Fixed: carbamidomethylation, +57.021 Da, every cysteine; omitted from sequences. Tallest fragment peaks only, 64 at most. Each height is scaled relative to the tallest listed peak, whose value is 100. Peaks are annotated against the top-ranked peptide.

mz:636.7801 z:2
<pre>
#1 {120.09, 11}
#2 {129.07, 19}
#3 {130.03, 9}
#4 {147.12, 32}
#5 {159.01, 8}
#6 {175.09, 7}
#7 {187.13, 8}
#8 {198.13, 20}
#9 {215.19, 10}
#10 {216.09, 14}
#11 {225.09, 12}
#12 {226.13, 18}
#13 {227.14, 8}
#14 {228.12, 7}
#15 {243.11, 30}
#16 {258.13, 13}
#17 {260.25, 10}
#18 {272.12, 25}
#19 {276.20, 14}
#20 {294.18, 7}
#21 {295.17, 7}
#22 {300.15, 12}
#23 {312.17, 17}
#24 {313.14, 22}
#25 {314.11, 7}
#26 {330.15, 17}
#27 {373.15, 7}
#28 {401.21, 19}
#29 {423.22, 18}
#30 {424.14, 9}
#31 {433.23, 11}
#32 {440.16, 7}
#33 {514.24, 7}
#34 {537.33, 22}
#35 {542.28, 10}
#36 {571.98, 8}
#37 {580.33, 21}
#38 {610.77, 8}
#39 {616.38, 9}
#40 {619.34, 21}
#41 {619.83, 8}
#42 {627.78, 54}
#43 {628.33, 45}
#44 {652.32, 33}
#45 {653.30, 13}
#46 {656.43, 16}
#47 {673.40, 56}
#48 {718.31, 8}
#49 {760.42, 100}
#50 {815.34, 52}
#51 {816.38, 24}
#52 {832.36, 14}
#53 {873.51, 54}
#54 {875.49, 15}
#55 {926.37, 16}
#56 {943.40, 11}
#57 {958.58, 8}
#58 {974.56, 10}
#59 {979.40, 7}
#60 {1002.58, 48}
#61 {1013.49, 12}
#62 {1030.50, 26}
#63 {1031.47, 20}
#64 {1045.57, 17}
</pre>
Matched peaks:
* 147.12 = y1
* 276.20 = y2
* 423.22 = y3
* 537.33 = y4
* 652.32 = y5
* 815.34 = y6
* 943.40 = y7
* 1030.50 = y8
* 243.11 = b2
* 330.15 = b3
* 129.07 = y1-H2O
* 258.13 = y2-H2O
* 926.37 = y7-NH3
* 225.09 = b2-H2O
* 226.13 = b2-NH3
* 312.17 = b3-H2O
* 313.14 = b3-NH3
* 440.16 = b4-H2O
* 718.31 = b6-H2O
* 832.36 = b7-H2O
* 979.40 = b8-H2O
* 215.19 = a2
* 627.78 = prec-H2O^2+
* 120.09 = F immonium
* 653.30 = y5 isotope
* 816.38 = y6 isotope
* 1031.47 = y8 isotope
Best candidate: QNSQYDNFEK
Certainty: very strong
Mods: none
Intensity explained: 45%
Bond coverage: 8 of 9
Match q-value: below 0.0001
Protein match: Isoleucine--tRNA ligase (Nmar_1120, A9A4N8)
Protein positions: 663-672
Taxon: Nitrosopumilus maritimus

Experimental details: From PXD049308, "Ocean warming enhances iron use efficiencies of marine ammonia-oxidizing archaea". Taxonomy: Nitrosopumilus maritimus SCM1. Sample conditions: strain: SCM1; material: whole cells; medium: trace metal clean medium with 1 mM ammonia. Proteins were cut into peptides with trypsin. The instrument was Orbitrap Fusion. Fragment tolerance: 0.5 m/z.